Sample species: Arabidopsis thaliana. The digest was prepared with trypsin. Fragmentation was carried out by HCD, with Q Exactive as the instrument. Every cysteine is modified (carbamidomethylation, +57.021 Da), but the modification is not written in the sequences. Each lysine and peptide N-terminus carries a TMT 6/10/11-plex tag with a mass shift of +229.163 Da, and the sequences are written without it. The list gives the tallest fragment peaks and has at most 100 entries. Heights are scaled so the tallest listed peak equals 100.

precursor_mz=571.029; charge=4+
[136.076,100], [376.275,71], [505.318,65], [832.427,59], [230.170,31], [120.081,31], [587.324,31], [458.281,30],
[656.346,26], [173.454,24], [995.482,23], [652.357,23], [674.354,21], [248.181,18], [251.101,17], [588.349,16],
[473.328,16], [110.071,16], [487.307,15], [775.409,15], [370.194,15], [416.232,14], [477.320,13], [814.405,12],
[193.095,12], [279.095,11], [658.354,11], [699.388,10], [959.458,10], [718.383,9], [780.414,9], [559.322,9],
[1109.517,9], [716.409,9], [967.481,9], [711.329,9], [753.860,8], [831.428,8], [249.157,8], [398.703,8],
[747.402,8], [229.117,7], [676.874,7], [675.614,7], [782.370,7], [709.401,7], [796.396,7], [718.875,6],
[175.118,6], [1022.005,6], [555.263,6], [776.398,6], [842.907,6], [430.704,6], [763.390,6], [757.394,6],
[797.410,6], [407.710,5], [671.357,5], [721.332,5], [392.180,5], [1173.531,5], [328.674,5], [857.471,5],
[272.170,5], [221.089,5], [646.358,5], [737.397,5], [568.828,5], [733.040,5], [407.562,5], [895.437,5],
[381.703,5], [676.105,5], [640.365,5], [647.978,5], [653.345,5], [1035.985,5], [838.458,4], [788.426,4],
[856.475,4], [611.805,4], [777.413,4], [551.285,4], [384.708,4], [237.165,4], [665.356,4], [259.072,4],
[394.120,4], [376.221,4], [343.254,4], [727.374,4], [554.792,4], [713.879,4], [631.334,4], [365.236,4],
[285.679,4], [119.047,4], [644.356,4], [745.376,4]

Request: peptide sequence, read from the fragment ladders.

A precursor at m/z 571.029 with charge 4+ means a neutral mass of 2280.087 Da.

y ions read from the C-terminal end; the starting point is water plus a proton (19.018):
y1 376.275: +357.257 = K(+229.16)
y2 505.318: +129.043 = E
y3 652.357: +147.039 = M(+15.99)
y4 780.414: +128.057 = Q
y5 895.437: +115.023 = D
y7 1173.531: +278.094 = maybe D + Y, or F + M, or M + M(+15.99); order not shown
Subtracting the last y ion from MH+: 1107.56 = an unread stretch

Stepping through the b ions from the N-terminus, beginning from a proton (1.007):
b1 343.254: +342.247 = L/I with the terminal +229.16
b2 458.281: +115.027 = D
b3 587.324: +129.043 = E
b4 674.354: +87.030 = S
b5 775.409: +101.055 = T
b6 832.427: +57.018 = G
b7 995.482: +163.055 = Y

Joining the ladders at b 995.482 and y 1173.531: 113.09 = L/I

Sequence with mass gaps: LDESTGYL(278.094 Da)DQM(ox)EK. Each L may be isoleucine.

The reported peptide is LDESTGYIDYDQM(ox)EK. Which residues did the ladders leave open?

Gap 278.094 -> DY (278.090)
The whole peptide comes to 2280.087 Da, against 2280.087 measured.

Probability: 99%
Annotation: 376.275 (y1); 505.318 (y2); 652.357 (y3); 780.414 (y4); 895.437 (y5); 1173.531 (y7); 753.860 (y10²⁺); 343.254 (b1); 458.281 (b2); 587.324 (b3); 674.354 (b4); 775.409 (b5); 832.427 (b6); 995.482 (b7); 487.307 (y2-H2O); 716.409 (y4-CH4SO); 763.390 (y4-NH3); 381.703 (y4-H2O²⁺); 656.346 (b4-H2O); 757.394 (b5-H2O); 814.405 (b6-H2O); 559.322 (a3); 646.358 (a4); 229.117 (int(ID)); 251.101 (int(DY-CO)); 279.095 (int(DY)); 392.180 (int(YID)); 136.076 (Imm-Y); 230.170 (intact tag)